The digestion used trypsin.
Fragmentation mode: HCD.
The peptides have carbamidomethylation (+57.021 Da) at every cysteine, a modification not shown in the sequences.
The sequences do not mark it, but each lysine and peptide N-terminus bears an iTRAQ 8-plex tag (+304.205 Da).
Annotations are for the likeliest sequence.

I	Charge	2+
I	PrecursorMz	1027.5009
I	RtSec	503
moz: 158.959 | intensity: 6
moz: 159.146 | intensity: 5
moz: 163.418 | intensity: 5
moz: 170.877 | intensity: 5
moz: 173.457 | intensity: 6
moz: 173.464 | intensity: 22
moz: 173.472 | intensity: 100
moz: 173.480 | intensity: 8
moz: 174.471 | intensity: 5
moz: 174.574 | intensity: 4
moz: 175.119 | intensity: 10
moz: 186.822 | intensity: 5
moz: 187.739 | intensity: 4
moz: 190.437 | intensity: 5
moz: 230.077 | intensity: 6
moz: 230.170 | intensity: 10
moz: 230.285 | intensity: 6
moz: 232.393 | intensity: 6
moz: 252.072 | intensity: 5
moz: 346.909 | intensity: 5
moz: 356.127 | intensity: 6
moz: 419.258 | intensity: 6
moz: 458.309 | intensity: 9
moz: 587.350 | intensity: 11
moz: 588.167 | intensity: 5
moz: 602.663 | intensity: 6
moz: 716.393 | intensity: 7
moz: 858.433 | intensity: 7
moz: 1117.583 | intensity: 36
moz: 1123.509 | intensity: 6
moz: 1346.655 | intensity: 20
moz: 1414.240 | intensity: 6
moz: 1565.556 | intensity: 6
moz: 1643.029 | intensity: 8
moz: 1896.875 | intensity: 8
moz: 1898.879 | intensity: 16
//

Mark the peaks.
175.12: y1, 458.31: y4, 587.35: y5, 716.39: y6, 1117.58: y10, 1346.66: y12, 419.26: b1, 1123.51: b8

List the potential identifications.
{"NSSDNDSVTNEEGLIR": "very high, 99%"}